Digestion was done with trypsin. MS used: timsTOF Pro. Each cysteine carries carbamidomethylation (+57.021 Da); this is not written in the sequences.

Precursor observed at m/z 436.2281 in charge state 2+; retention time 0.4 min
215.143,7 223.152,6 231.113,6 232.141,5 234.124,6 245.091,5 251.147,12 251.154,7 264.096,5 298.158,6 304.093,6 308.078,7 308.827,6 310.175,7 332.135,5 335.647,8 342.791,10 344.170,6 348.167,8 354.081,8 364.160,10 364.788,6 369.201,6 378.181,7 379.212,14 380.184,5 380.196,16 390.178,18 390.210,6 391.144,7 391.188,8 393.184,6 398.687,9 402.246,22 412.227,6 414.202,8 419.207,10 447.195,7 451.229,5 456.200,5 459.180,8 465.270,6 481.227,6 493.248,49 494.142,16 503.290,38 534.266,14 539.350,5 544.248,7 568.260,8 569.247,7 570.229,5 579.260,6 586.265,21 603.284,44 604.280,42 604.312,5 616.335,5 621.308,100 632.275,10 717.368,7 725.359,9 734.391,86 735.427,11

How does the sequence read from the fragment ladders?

With m/z 436.2281 and charge 2+, the precursor has a neutral mass of 870.442 Da.

y series, read from the C-terminus, starting from water plus a proton (19.018):
y2 232.141: +213.123 = maybe G + R, or N + V; order not shown
y 621.308: +389.167 = a stretch that the mass alone does not identify
y 734.391: +113.083 = L/I
Step from the last y ion to MH+: 137.06 = H

b series read N-terminus first; origin at a proton (1.007):
b2 251.147: +250.140 = maybe H + L/I; order not shown
b3 379.212: +128.065 = Q
b4 493.248: +114.036 = N
End of the b ladder to MH+ - H2O: 360.19 = a stretch that the mass alone does not identify

From b 493.248, y 232.141 and the neutral mass: 147.07 = F

Reading, N- to C-terminus: HLQNF<gap 213.123> (unresolved stretches are given as masses). Each L may be isoleucine.

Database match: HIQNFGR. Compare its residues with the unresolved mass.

Gap 213.123 -> GR (213.123)
The peptide's calculated mass is 870.446 Da.

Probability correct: 98%
Annotated peaks: y2 at 232.14; y5 at 621.31; y6 at 734.39; b2 at 251.15; b3 at 379.21; b4 at 493.25; y5-17 at 604.28; y6-17 at 717.37; a2 at 223.15; internal-QNF at 390.18; internal-QNFG at 447.20